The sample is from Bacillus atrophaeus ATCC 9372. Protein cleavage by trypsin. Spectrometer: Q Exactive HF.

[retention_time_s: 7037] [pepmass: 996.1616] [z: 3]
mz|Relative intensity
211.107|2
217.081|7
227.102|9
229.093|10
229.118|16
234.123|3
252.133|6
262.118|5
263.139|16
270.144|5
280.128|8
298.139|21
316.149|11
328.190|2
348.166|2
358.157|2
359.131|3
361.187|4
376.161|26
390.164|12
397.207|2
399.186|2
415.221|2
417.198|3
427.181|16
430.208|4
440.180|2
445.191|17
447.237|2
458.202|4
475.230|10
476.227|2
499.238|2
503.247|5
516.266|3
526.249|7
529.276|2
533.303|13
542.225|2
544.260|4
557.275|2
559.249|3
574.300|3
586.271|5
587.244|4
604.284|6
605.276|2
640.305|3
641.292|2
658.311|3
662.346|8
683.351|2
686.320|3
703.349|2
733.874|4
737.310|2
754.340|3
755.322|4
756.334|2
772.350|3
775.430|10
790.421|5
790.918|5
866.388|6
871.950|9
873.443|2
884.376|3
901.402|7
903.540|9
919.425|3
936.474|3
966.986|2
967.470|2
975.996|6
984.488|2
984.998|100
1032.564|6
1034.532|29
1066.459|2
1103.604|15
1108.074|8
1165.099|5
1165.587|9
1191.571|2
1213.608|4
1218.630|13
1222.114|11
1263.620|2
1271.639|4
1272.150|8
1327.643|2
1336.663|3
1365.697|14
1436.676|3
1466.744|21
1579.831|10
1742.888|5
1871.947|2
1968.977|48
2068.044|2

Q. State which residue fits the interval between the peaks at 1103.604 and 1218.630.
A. A difference of 115.026 is observed; it matches aspartate (D), residue mass 115.027.

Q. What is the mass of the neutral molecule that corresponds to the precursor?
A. Neutral mass = 3 × (m/z − 1.00728) = 2985.463 Da.

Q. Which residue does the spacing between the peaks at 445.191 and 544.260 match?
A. With a residue mass of 99.068, valine (V) matches the gap of 99.069.

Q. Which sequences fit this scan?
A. ESVEVNNFVPEYLTFDAEKLEGSLTR
Confidence: secure
Competing matches: none close

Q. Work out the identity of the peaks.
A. 533.303 is y5+ | 662.346 is y6+ | 775.430 is y7+ | 1032.564 is y9+ | 1103.604 is y10+ | 1218.630 is y11+ | 1365.697 is y12+ | 683.351 is y12++ | 1466.744 is y13+ | 733.874 is y13++ | 1579.831 is y14+ | 790.421 is y14++ | 1742.888 is y15+ | 871.950 is y15++ | 1871.947 is y16+ | 936.474 is y16++ | 1968.977 is y17+ | 984.998 is y17++ | 2068.044 is y18+ | 1034.532 is y18++ | 1108.074 is y19++ | 1165.099 is y20++ | 1222.114 is y21++ | 1271.639 is y22++ | 217.081 is b2+ | 316.149 is b3+ | 445.191 is b4+ | 544.260 is b5+ | 658.311 is b6+ | 772.350 is b7+ | 919.425 is b8+ | 975.996 is y17-H2O++ | 1213.608 is y21-NH3++ | 1327.643 is y23-NH3++ | 298.139 is b3-H2O+ | 427.181 is b4-H2O+ | 526.249 is b5-H2O+ | 754.340 is b7-H2O+ | 755.322 is b7-NH3+ | 901.402 is b8-H2O+ | 417.198 is a4+ | 516.266 is a5+ | 211.107 is int VE-H2O | 227.102 is int PE | 229.093 is int NN | 229.118 is int VE | 234.123 is int NF-CO | 262.118 is int NF | 361.187 is int NFV | 376.161 is int NNF | 390.164 is int PEY | 415.221 is int SVEV | 475.230 is int VNNF | 503.247 is int PEYL | 790.918 is y14++ isotope | 1272.150 is y22++ isotope

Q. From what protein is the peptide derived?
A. Small ribosomal subunit protein uS4 (rpsD, A0ABM5LZZ5), residues 153 to 178.

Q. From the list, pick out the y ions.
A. y5, y6, y7, y9, y10, y11, y12, y13, y14, y15, y16, y17, y18, y19, y20, y21 and y22.